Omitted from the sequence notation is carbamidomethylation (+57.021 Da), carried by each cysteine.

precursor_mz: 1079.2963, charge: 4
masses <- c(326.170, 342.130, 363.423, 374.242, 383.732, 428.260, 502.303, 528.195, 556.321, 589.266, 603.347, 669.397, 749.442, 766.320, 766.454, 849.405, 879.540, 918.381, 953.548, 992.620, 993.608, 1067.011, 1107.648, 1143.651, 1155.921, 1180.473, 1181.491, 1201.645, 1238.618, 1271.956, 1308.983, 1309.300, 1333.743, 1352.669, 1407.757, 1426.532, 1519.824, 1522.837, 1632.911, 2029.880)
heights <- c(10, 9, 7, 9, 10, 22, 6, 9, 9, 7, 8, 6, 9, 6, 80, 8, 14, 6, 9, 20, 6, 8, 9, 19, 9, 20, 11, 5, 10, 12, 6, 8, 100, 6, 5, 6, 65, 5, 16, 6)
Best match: LFIQTMDPADEDKFDFDPLDVTKIWPEDILPLQPVGR [fairly high]
PTMs: none; Formula: C199H301N45O60S; Calculated mass: 4313.1606 Da; Precursor mass error: -1.0 ppm; Share of listed intensity explained: 74%; Bonds covered: 15 of 36; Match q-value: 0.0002
Matched peaks: 326.170: internal DPL, 342.130: internal PED, 374.242: b3, 383.732: y7++, 428.260: y4, 502.303: b4, 528.195: internal PADED, 556.321: y5, 603.347: b5, 669.397: y6, 766.454: y7, 849.405: b7, 879.540: y8, 992.620: y9, 1107.648: y10, 1143.651: y20++, 1155.921: y30+++, 1333.743: y12, 1519.824: y13, 1632.911: y14

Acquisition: In terms of species, the sample is from Arabidopsis thaliana. Experimental condition: strain: Col-0; material: seedlings; time: 2 weeks old. Peptides were generated by digestion with trypsin. The measurements used Q Exactive as the mass spectrometer and HCD for fragmentation.